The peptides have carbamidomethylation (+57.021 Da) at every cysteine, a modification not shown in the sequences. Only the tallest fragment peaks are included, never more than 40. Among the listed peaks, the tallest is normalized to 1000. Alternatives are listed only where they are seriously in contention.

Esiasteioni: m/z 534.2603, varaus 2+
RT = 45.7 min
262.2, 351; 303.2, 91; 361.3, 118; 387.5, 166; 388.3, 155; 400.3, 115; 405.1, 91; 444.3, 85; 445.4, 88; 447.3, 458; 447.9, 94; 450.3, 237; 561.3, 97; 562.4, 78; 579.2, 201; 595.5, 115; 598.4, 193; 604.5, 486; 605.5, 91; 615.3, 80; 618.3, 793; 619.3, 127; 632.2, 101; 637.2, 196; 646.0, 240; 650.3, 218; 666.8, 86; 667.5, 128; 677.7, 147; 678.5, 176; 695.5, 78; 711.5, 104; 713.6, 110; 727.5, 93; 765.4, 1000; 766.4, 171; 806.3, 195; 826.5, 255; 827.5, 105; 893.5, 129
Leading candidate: SSQFEAGVSR - 99%
Formula: C44H70N14O17
Bonds covered: 7 of 9
Source protein: General secretion pathway protein GspC (B9G79_10880, A0A1Z3N986)
Location: 53-62
Taxon: Bdellovibrio bacteriovorus
Assignments: 262.2 = y2; 361.3 = y3; 618.3 = y6; 765.4 = y7; 447.3 = y8²⁺; 303.2 = b3; 450.3 = b4; 579.2 = b5; 650.3 = b6; 806.3 = b8; 561.3 = b5-H2O; 632.2 = b6-H2O; 893.5 = y8 or b9; 619.3 = y6 13C; 766.4 = y7 13C

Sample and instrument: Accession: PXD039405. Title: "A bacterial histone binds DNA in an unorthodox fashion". Recorded for this sample: organism: Bdellovibrio bacteriovorus; material: cells; extract: sucrose gradient top fraction (soluble cytosolic proteins); method: LTQ Orbitrap Velos, CID, 120 min stepped gradient. Enzyme: trypsin. The peptide ions were fragmented by CID. MS2 resolution: low (0.5 m/z tolerance).